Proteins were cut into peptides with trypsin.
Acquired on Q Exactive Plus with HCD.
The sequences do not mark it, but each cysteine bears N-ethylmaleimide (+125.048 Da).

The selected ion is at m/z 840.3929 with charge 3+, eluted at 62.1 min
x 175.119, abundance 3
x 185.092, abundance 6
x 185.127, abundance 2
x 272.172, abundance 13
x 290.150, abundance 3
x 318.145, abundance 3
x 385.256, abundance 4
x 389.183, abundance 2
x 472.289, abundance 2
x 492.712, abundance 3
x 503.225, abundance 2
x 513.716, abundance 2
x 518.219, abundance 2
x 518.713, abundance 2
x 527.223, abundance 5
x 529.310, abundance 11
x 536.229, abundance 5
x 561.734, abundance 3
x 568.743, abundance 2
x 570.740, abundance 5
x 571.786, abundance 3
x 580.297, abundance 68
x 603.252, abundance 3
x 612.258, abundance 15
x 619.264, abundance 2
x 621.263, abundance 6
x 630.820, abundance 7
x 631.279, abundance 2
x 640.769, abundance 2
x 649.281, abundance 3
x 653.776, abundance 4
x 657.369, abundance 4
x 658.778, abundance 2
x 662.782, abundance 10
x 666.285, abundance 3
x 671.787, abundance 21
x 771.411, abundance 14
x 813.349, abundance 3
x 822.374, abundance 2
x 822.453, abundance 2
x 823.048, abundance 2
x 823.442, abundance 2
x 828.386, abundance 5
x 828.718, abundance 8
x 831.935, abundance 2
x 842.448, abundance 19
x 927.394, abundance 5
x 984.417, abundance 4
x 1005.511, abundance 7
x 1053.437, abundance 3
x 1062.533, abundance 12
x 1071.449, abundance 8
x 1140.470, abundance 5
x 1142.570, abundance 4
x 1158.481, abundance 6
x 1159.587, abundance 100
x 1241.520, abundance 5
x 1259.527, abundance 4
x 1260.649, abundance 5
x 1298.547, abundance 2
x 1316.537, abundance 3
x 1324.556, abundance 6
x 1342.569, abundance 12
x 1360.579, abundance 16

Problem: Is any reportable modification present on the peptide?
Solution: No.

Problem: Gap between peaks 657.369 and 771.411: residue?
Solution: The gap comes to 114.042. The residue that fits is asparagine (N), residue mass 114.043.

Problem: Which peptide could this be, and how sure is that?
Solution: SPTAGHDFNGSSTTPGYANQGSLPR
Conf.: 0.99
Runners-up: n/a

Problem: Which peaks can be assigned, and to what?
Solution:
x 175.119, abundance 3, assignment y1
x 185.092, abundance 6, assignment b2
x 185.127, abundance 2, assignment unknown
x 272.172, abundance 13, assignment y2
x 290.150, abundance 3, assignment unknown
x 318.145, abundance 3, assignment int. PGY
x 385.256, abundance 4, assignment y3
x 389.183, abundance 2, assignment int. PGYA
x 472.289, abundance 2, assignment y4
x 492.712, abundance 3, assignment b10++
x 503.225, abundance 2, assignment int. PGYAN
x 513.716, abundance 2, assignment unknown
x 518.219, abundance 2, assignment unknown
x 518.713, abundance 2, assignment unknown
x 527.223, abundance 5, assignment b11-H2O++
x 529.310, abundance 11, assignment y5
x 536.229, abundance 5, assignment b11++
x 561.734, abundance 3, assignment unknown
x 568.743, abundance 2, assignment unknown
x 570.740, abundance 5, assignment b12-H2O++
x 571.786, abundance 3, assignment y11-NH3++
x 580.297, abundance 68, assignment y11++
x 603.252, abundance 3, assignment unknown
x 612.258, abundance 15, assignment unknown
x 619.264, abundance 2, assignment unknown
x 621.263, abundance 6, assignment b13-H2O++
x 630.820, abundance 7, assignment y12++
x 631.279, abundance 2, assignment unknown
x 640.769, abundance 2, assignment unknown
x 649.281, abundance 3, assignment unknown
x 653.776, abundance 4, assignment unknown
x 657.369, abundance 4, assignment y6
x 658.778, abundance 2, assignment unknown
x 662.782, abundance 10, assignment unknown
x 666.285, abundance 3, assignment b7
x 671.787, abundance 21, assignment b14-H2O++
x 771.411, abundance 14, assignment y7
x 813.349, abundance 3, assignment b8
x 822.374, abundance 2, assignment unknown
x 822.453, abundance 2, assignment unknown
x 823.048, abundance 2, assignment unknown
x 823.442, abundance 2, assignment unknown
x 828.386, abundance 5, assignment unknown
x 828.718, abundance 8, assignment unknown
x 831.935, abundance 2, assignment unknown
x 842.448, abundance 19, assignment y8
x 927.394, abundance 5, assignment b9
x 984.417, abundance 4, assignment b10
x 1005.511, abundance 7, assignment y9
x 1053.437, abundance 3, assignment b11-H2O
x 1062.533, abundance 12, assignment y10
x 1071.449, abundance 8, assignment b11
x 1140.470, abundance 5, assignment b12-H2O
x 1142.570, abundance 4, assignment unknown
x 1158.481, abundance 6, assignment b12
x 1159.587, abundance 100, assignment y11
x 1241.520, abundance 5, assignment b13-H2O
x 1259.527, abundance 4, assignment b13
x 1260.649, abundance 5, assignment unknown
x 1298.547, abundance 2, assignment unknown
x 1316.537, abundance 3, assignment unknown
x 1324.556, abundance 6, assignment unknown
x 1342.569, abundance 12, assignment b14-H2O
x 1360.579, abundance 16, assignment b14

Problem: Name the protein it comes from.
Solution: Paxillin (Pax, Q9BPQ9), residues 94 to 118; it is shared, with other genes numbering 1.

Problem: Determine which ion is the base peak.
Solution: At m/z 1159.587 the ion is y11, which denotes the last 11 residues (PGYANQGSLPR), charge 1+.

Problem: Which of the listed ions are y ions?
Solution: y1, y2, y3, y4, y5, y6, y7, y8, y9, y10, y11 and y12.

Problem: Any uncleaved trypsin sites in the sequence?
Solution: None were missed.